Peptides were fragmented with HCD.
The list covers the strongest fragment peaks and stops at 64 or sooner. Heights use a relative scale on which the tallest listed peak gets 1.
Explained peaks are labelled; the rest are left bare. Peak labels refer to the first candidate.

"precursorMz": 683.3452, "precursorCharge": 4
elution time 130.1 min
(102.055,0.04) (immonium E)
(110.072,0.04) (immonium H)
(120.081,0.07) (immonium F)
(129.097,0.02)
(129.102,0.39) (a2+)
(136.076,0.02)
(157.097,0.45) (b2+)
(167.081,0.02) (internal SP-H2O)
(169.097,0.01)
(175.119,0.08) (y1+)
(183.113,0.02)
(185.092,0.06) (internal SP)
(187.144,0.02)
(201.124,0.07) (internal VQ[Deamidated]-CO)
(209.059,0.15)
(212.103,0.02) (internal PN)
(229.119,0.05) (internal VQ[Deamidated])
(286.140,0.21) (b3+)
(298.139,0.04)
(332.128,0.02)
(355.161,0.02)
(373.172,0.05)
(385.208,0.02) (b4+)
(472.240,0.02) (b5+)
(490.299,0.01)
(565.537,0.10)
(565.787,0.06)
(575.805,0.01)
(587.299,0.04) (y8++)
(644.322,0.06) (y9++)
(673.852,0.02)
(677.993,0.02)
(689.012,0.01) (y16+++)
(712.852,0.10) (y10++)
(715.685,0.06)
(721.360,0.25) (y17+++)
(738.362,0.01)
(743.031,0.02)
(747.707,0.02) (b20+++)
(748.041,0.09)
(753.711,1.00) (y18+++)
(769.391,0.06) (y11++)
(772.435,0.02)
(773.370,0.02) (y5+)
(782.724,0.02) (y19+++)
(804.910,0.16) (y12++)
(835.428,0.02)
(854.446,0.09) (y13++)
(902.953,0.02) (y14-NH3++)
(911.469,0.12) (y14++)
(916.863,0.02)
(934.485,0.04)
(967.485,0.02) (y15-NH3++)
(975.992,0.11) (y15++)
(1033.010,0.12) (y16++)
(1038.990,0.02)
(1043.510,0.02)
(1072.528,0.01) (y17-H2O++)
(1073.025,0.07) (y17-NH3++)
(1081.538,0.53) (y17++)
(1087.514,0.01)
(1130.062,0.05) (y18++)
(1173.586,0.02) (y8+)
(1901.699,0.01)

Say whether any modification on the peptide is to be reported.
Yes, specifically deamidation on Q3.

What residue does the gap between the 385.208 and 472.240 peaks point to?
Gap 87.032: serine (S), residue mass 87.032.

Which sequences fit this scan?
GVQ[Deamidated]VSPPNENVAIHNPFRPWWER
P(correct): 0.99
Other possibilities: none

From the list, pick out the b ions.
b2, b3, b4, b5 and b20.

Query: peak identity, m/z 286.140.
The identity of the m/z 286.140 peak is b3+: the first 3 residues (GVQ), charge 1+.